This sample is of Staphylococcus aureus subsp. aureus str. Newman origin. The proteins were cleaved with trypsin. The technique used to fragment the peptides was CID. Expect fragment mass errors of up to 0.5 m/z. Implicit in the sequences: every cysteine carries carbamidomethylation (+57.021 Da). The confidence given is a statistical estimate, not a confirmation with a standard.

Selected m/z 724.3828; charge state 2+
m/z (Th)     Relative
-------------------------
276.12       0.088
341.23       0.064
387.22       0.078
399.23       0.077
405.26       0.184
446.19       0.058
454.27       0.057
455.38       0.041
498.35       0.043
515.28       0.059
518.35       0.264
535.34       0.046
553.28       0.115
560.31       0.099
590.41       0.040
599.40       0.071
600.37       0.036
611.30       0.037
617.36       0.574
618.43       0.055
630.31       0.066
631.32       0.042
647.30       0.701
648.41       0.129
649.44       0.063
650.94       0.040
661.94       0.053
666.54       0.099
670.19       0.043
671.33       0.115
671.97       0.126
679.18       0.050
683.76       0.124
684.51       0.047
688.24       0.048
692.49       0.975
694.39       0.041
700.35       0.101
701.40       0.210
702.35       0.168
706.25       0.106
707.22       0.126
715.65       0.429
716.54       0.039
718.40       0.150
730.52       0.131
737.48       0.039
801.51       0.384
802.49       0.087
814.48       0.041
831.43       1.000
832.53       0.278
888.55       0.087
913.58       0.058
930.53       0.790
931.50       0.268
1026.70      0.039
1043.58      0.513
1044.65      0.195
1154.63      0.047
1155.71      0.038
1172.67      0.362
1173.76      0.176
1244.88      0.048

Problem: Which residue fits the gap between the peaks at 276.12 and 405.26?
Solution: The gap comes to 129.14. The residue that fits is glutamate (E), residue mass 129.04.

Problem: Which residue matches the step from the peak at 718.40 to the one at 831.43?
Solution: The gap amounts to 113.03; the matching residue is leucine or isoleucine (L/I) at residue mass 113.08.

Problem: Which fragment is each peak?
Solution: 831.43 [y8] | 930.53 [y9] | 647.30 [y6] | 617.36 [b5] | 1043.58 [y10] | 715.65 [p-18^2+] | 801.51 [b7] | 1172.67 [y11] | 832.53 [y8 iso1] | 931.50 [y9 iso1] | 518.35 [b4] | 701.40 [y7-17] | 1044.65 [y10 iso1] | 405.26 [b3] | 1173.76 [y11 iso1] | 718.40 [y7] | 730.52 [b6] | 648.41 [y6 iso1] | 700.35 [y7-18] | 560.31 [y5] | 276.12 [b2] | 888.55 [b8] | 802.49 [b7 iso1] | 387.22 [b3-18] | 599.40 [b5-18] | 630.31 [y6-17] | 913.58 [y9-17] | 446.19 [y4] | 618.43 [b5 iso1] | 1154.63 [y11-18] | 814.48 [y8-17] | 650.94 [y12^2+]

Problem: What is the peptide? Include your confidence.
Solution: M[Oxidation]KEIVIASNNQGK (0.99)

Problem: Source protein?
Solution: dITP/XTP pyrophosphatase (SAV1152, P64309), residues 1 to 13.